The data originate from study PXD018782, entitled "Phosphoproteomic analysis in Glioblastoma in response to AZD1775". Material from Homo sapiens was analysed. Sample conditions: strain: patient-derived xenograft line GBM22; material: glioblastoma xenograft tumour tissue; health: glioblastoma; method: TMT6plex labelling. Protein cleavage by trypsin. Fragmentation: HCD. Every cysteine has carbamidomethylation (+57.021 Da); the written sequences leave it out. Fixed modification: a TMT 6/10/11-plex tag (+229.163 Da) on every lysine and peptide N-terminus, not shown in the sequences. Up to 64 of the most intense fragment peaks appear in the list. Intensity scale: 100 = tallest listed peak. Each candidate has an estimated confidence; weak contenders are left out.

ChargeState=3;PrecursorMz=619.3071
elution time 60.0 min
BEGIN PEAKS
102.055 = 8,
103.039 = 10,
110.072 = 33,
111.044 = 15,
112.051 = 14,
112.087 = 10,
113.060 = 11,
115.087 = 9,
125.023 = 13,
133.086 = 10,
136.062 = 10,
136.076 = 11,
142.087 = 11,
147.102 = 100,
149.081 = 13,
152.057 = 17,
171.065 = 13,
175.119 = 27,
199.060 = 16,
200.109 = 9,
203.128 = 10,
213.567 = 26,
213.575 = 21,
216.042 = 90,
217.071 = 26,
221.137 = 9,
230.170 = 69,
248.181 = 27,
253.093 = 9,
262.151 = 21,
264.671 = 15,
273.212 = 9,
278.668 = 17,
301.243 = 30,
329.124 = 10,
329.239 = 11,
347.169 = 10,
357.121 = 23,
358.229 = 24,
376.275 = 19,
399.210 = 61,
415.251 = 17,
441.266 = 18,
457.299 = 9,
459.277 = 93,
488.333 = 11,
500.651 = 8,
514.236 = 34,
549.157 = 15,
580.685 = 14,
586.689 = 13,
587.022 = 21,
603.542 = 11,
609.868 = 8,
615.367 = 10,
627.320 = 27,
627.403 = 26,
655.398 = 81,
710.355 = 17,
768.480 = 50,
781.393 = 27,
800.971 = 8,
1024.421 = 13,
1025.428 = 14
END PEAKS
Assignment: QTPVLY[+79.9663]AM[+15.9949]LDHSR
Estimated confidence: 0.99
Molecular formula: C75[13C]4H128N20[15N]O26PS
Theoretical neutral mass: 1854.8902 Da
Precursor error: +5.0 ppm
Explained intensity: 52%
Backbone bonds with an ion: 9 of 12
From protein: Myelin protein P0 (MPZ, P25189)
Measured neutral mass: 1854.899 Da
Assigned peaks:
- 175.119: y(1)+
- 262.151: y(2)+
- 399.210: y(3)+
- 200.109: y(3)++
- 514.236: y(4)+
- 627.320: y(5)+
- 358.229: b(1)+
- 459.277: b(2)+
- 655.398: b(4)+
- 768.480: b(5)+
- 710.355: y(6)-CH4SO+
- 781.393: y(7)-CH4SO+
- 1024.421: y(8)-CH4SO+
- 441.266: b(2)-H2O+
- 627.403: a(4)+
- 110.072: imm(H)
- 112.087: imm(R-NH3)
- 136.076: imm(Y)
- 216.042: imm(Y(ph))
- 230.170: cleaved tag
- 1025.428: y(8)-CH4SO+ isotope